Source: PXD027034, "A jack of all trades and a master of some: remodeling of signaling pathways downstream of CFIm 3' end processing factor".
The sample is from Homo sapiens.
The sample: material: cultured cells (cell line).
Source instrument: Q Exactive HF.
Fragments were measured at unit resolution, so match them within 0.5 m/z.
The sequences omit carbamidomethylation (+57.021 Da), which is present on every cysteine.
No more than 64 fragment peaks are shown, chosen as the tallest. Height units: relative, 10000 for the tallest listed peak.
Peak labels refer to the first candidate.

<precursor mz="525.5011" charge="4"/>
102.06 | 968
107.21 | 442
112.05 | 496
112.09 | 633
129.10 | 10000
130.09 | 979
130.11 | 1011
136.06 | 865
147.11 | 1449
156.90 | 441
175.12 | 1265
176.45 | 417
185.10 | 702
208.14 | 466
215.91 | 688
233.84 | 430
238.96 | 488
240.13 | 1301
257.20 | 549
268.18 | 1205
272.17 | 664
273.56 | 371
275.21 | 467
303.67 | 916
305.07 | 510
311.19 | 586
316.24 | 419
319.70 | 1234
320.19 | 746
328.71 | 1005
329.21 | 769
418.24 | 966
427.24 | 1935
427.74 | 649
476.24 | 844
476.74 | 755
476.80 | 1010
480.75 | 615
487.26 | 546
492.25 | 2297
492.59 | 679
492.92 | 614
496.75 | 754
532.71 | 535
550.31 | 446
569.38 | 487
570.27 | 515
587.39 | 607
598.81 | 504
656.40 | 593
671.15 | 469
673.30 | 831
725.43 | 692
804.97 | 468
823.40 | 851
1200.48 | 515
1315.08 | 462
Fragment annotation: y1 +K = 147.11, y9++ = 598.81, b11++ = 673.30, b12+++ +K = 492.25, y1-H2O = 129.10, y6-H3PO4 = 656.40, y6-H3PO4++ = 328.71, y7-H3PO4 = 823.40, y8-H3PO4++ = 476.24
Best hit: KM[Oxidation]M[Oxidation]KAPALFQS[Phospho]KS[Phospho]NVVK
Chance of being right: 95%
Mods: oxidation on M2, oxidation on M3, phosphorylation on S11 and phosphorylation on S13; Monoisotopic mass: 2097.9757 Da; Share of listed intensity explained: 35%; Backbone bonds with an ion: 4 of 16; Precursor neutral mass: 2097.975 Da